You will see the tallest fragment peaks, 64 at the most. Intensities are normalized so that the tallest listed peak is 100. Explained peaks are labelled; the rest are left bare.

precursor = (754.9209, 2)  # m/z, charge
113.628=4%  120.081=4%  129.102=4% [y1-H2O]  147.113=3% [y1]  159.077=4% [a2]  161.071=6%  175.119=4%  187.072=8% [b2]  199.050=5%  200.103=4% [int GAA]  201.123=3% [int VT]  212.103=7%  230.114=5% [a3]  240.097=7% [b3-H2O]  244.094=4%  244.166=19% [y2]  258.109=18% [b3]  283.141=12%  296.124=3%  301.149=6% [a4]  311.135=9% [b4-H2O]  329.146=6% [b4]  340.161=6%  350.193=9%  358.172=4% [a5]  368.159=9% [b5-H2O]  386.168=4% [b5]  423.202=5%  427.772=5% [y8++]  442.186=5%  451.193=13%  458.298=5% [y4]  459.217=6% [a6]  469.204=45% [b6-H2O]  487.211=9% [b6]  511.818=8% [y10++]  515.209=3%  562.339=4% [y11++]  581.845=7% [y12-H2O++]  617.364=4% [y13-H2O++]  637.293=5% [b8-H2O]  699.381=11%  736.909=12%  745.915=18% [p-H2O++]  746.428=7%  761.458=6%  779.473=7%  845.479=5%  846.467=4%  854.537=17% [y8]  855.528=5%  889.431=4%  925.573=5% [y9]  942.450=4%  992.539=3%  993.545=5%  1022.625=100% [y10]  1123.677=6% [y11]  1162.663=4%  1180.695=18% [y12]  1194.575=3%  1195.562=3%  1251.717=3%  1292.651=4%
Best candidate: EGAAGTPAPVTVTLPK
Confidence in the match: near certain, 99%
Modified residues: none; Molecular formula: C67H113N17O22; Calculated monoisotopic mass: 1507.8246 Da; Share of listed intensity explained: 67%; Backbone bonds with an ion: 10 of 15; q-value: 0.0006; Protein: Lam-3 (WBGene00109058, A0A2A6BM23); Residues: 2035-2050; Protein's organism: Pristionchus pacificus; Stretches of unproven order: E1-G2, P9-V12, T13-L14

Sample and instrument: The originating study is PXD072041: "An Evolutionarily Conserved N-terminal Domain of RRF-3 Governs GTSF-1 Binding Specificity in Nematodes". Organisms in this study: Caenorhabditis briggsae and Pristionchus pacificus. Sample details: material: whole animals (gravid adults); genotype: wild type; treatment: IgG control (rabbit IgG); time: adult; extract: immunoprecipitation. Peptides were produced with trypsin as the protease. Setup: Q Exactive Plus, HCD.